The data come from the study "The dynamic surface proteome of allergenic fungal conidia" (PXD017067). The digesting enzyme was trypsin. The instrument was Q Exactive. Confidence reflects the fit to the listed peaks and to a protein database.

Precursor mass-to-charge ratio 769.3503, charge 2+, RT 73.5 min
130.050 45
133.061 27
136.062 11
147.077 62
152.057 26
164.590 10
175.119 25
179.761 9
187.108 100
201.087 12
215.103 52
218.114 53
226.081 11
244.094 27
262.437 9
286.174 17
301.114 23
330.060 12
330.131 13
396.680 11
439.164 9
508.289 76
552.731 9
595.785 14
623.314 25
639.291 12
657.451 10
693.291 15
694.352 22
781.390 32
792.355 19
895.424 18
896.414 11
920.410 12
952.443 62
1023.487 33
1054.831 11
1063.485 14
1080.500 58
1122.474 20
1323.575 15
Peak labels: y1 +R = 175.119 | y4 +GYI = 508.289 | y5 +D = 623.314 | y6 +A = 694.352 | y7 +S = 781.390 | y8 +N = 895.424 | y9 +G = 952.443 | y10 +A = 1023.487 | y11 +G = 1080.500 | y13 +DQ = 1323.575 | b2 +DV = 215.103 | b3 +D = 330.131 | y11-NH3 = 1063.485 | y12-H2O²⁺ = 595.785 | a2 = 187.108 | internal DQ = 244.094 | internal DQG = 301.114
Putative IDs:
* DVDQGAGNSADGYIR, 99%
Mods: none
Molecular formula: C62H96N20O26
Explained intensity: 58%
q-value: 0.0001
Protein: AA9 family lytic polysaccharide monooxygenase C (AA9C, Q4WBU0)
Residues: 30-44
Order taken from the database: D1-V2, G12-I14